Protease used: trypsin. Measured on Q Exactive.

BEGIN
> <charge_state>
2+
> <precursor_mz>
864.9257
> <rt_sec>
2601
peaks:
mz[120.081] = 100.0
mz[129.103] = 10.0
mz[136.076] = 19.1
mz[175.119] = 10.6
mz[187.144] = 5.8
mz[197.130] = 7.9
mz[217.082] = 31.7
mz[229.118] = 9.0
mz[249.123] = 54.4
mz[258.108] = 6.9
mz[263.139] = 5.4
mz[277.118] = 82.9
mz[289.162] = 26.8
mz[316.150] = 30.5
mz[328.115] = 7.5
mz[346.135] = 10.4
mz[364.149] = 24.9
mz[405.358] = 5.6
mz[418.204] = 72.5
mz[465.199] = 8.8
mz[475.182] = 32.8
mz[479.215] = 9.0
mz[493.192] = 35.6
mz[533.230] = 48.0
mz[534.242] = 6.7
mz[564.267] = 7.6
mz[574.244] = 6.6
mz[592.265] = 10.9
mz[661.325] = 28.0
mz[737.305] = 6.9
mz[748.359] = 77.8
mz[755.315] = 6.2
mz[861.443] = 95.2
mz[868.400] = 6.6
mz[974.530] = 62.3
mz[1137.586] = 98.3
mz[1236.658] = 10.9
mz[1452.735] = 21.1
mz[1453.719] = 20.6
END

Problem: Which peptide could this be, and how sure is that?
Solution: FESEVYILSKDEGGR
ID confidence: secure

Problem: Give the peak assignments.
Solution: imm(F) at 120.08; y10 at 1137.59; y8 at 861.44; b2 at 277.12; y7 at 748.36; y4 at 418.20; y9 at 974.53; a2 at 249.12; y5 at 533.23; b4 at 493.19; b4-H2O at 475.18; internal ES at 217.08; internal SEV at 316.15; y6 at 661.33; y3 at 289.16; b3 at 364.15; y13 at 1452.74; imm(Y) at 136.08; b5 at 592.27; y11 at 1236.66; y1 at 175.12; b3-H2O at 346.14; internal EV at 229.12; internal SEVY at 479.22; a4 at 465.20; a5 at 564.27; b6-H2O at 737.31; b7 at 868.40; b5-H2O at 574.24; b6 at 755.32; internal VY at 263.14

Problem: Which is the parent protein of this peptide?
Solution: Elongation factor Tu (tufA, P0A6N3), residues 305 to 319.